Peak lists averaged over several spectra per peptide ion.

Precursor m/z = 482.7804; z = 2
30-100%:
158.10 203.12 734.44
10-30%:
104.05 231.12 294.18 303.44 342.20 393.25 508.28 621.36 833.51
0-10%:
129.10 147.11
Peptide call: MVLIDVFK (0.99)
Bonds covered: 7 of 7
Residues the ladder does not order: none
What each peak is: 203.12 = a2, 734.44 = y6, 104.05 = immonium M, 231.12 = b2, 294.18 = y2, 342.20 = int LID, 621.36 = y5, 508.28 = y4, 833.51 = y7, 393.25 = y3, 129.10 = y1-H2O, 147.11 = y1

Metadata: The sample material stems from Escherichia coli. Acquired with HCD fragmentation.